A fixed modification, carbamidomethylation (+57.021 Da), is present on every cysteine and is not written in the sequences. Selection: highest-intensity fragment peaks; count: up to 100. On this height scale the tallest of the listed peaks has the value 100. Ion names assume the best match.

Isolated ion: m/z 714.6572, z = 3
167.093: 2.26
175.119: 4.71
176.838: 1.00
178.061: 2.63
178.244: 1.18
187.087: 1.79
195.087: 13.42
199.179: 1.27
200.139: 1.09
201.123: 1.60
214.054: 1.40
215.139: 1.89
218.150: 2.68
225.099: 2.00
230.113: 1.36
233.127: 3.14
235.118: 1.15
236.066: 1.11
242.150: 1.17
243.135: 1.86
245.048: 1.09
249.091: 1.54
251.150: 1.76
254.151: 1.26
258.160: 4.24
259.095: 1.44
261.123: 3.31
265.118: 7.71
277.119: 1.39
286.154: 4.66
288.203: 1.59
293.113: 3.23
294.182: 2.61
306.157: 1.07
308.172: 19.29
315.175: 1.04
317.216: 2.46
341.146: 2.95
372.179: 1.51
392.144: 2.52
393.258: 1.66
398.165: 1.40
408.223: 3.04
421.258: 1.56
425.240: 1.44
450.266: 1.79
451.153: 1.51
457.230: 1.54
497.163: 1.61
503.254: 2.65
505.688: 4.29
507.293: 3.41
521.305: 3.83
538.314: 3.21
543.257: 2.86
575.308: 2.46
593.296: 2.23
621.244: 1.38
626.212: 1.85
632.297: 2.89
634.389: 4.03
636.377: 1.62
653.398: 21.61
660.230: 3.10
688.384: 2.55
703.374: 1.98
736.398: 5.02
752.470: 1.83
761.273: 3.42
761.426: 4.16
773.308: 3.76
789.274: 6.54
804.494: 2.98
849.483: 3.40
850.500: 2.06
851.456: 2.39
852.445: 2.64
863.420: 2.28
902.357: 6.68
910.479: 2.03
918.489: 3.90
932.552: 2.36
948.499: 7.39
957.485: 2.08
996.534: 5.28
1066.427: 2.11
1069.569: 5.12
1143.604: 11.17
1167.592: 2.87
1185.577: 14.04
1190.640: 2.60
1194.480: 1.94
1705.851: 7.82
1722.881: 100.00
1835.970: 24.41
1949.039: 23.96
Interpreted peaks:
- 218.15: y2
- 317.22: y3
- 575.31: y5
- 688.38: y6
- 851.46: y7
- 948.50: y8
- 1190.64: y10
- 293.11: b2
- 789.27: b6
- 1194.48: b9
- 200.14: y2-18
- 201.12: y2-17
- 265.12: a2
- 761.27: a6
Top hit: YEEDDHYLEPYIEEVAK [very likely]
PTMs: none; Elemental formula: C97H136N20O35; Theoretical neutral mass: 2140.9477 Da; Precursor error: +1.0 ppm; Explained intensity: 10%; Bond coverage: 9 of 16; Neutral mass: 2140.950 Da; Residues the ladder does not order: Y1-E2, E3-H6, L8-E9, A16-K17

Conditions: Sample conditions: organism: Cuerna striata; material: spermatostyles (pooled from several males); extract: SDS-PAGE gel slice, in-gel tryptic digest; fraction: gel slice 3. Peptides were generated by digestion with trypsin. Instrument used: Orbitrap Fusion Lumos.